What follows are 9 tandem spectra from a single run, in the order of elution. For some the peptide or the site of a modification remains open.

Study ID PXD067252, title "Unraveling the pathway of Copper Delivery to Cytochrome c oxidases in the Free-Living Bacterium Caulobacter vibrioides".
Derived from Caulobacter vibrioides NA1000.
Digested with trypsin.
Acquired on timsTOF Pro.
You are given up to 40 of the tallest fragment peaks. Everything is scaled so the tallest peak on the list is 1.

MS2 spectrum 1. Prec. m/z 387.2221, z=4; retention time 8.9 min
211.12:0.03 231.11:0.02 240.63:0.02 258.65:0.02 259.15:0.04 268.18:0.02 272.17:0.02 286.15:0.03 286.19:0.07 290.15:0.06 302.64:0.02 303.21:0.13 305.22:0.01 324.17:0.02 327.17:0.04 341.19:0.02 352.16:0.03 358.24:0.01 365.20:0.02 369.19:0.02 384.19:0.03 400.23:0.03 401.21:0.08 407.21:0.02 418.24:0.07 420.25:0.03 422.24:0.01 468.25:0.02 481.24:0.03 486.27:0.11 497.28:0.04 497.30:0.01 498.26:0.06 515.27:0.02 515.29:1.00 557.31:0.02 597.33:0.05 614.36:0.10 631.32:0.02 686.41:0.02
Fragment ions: nothing assigned
Proposed peptide: no reliable match

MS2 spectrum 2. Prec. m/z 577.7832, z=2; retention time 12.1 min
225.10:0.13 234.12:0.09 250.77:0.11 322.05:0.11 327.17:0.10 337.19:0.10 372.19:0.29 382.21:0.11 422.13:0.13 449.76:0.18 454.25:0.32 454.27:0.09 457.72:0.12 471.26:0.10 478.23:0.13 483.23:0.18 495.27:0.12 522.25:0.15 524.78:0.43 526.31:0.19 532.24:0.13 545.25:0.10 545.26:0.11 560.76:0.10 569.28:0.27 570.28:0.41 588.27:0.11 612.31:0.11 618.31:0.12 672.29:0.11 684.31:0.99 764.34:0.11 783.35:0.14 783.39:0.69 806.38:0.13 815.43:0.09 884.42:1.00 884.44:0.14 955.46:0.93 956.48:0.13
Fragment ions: {"884.42": "y8", "955.46": "y9", "478.23": "y9^2"}
Proposed peptide: QAAGGETHVER (prob. 30%); alternatively another sequence or form (prob. 70%)

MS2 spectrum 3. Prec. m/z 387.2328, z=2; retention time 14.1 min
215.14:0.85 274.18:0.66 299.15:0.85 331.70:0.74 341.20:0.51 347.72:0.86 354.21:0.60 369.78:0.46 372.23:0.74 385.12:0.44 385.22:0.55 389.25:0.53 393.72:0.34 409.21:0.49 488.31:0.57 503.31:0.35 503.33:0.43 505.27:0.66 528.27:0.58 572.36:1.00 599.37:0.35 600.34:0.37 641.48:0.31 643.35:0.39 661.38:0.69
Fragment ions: nothing assigned
Proposed peptide: unassigned

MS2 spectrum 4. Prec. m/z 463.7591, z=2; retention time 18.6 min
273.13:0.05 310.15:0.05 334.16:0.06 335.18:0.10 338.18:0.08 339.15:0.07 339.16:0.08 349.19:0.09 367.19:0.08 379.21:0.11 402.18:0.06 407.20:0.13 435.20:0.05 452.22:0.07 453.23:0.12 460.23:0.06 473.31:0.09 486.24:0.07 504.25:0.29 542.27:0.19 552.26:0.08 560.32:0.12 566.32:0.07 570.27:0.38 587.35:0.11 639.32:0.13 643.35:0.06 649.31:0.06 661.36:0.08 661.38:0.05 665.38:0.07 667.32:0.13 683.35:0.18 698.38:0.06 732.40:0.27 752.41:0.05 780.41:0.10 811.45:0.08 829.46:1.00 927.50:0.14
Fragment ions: nothing assigned
Proposed peptide: unassigned

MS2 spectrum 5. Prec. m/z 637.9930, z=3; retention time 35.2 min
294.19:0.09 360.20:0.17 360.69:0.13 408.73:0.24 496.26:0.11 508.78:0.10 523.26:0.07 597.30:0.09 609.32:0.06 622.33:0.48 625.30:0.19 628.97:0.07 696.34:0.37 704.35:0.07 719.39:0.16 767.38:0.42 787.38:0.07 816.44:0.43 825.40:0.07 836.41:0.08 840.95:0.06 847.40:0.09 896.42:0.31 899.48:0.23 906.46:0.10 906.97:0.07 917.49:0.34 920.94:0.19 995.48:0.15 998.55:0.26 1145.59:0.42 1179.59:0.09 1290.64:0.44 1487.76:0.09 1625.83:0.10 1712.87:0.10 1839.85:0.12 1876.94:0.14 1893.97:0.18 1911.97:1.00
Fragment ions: nothing assigned
Proposed peptide: unknown

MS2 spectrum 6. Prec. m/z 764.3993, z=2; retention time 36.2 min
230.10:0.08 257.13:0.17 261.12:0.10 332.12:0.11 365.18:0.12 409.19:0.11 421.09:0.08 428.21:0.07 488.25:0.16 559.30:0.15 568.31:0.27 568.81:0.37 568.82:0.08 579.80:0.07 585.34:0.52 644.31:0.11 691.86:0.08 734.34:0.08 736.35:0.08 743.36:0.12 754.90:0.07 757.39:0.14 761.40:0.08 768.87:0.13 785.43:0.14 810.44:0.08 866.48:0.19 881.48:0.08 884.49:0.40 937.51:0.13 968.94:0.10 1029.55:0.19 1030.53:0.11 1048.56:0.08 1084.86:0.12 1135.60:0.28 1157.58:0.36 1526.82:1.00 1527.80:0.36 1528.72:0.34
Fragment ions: nothing assigned
Proposed peptide: no confident match

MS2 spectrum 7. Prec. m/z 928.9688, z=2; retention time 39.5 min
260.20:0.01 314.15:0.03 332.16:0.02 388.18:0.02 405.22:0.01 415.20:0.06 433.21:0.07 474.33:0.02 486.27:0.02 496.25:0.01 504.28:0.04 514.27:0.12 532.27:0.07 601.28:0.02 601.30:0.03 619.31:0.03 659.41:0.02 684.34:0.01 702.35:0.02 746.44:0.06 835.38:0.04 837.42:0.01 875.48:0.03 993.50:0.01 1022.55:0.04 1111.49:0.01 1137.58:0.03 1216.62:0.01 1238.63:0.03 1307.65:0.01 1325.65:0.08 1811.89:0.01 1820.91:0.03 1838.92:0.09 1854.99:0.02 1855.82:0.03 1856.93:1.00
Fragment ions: nothing assigned
Proposed peptide: none found

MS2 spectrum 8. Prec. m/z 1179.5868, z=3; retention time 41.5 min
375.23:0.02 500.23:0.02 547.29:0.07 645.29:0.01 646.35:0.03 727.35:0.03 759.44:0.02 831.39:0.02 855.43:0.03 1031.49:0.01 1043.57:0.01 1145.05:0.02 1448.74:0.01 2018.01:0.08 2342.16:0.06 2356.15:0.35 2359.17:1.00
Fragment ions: nothing assigned
Proposed peptide: none found

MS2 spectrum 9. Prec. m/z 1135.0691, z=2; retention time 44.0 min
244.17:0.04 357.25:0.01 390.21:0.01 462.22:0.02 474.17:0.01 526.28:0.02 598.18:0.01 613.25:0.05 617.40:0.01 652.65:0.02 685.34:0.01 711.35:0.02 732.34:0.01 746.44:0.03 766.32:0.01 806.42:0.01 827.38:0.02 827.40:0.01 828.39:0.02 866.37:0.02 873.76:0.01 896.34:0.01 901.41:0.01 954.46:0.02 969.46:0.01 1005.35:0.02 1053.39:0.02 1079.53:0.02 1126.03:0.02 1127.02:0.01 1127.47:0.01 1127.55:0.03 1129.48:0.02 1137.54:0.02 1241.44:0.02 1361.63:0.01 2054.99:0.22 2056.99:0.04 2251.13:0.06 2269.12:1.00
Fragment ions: nothing assigned
Proposed peptide: no confident match